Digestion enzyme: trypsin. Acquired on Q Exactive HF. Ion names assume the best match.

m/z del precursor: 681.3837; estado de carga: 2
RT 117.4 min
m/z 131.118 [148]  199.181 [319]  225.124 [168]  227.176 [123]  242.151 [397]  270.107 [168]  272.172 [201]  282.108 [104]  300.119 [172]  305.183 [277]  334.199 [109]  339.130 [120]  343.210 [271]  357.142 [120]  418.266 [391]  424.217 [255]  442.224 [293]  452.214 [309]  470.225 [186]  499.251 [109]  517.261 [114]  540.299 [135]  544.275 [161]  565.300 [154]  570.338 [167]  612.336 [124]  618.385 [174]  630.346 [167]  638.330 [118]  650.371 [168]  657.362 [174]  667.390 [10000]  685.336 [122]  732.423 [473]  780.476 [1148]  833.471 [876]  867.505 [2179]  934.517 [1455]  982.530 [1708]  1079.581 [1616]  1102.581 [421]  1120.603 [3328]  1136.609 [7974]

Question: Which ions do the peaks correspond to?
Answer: {"y3 +ASK": 305.183, "y4 +I": 418.266, "y6 +SL": 618.385, "y7 +N": 732.423, "y8 +T": 833.471, "y9 +T": 934.517, "y10 +W": 1120.603, "b2 +LQ": 242.151, "y10-H2O": 1102.581, "b2-NH3": 225.124}

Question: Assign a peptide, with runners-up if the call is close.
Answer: LQWTTNSLIASK (confidence 90%)

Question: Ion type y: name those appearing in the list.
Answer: y3, y4, y6, y7, y8, y9 and y10.